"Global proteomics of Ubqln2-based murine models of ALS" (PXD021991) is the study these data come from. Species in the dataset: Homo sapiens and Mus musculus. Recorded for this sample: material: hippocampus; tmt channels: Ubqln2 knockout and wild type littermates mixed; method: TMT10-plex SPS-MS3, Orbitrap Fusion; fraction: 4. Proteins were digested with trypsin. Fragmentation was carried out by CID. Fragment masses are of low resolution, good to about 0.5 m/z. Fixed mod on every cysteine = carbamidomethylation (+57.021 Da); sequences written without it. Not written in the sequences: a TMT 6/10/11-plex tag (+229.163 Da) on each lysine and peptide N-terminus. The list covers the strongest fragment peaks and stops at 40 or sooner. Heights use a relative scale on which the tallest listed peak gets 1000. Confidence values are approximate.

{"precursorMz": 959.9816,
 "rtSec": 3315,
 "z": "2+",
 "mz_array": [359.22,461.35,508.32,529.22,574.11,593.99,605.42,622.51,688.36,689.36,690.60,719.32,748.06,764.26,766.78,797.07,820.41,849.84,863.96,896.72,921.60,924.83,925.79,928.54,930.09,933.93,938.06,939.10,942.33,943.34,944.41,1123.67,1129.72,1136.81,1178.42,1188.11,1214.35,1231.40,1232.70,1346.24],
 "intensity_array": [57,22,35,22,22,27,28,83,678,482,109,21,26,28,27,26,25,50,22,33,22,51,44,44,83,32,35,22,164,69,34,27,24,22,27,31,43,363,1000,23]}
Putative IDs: {"ETLDPGDQETNTTIR": "fairly high, 90%"}
Backbone bonds with an ion: 2 of 14; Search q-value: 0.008; From protein: Pre-mRNA-processing factor 39 (Prpf39, E9QJV4); Position in protein: 173-187; Taxon: Mus musculus; Precursor neutral mass: 1917.949 Da
Matched peaks: 359.22 = b1, 688.36 = b4, 1231.40 = y11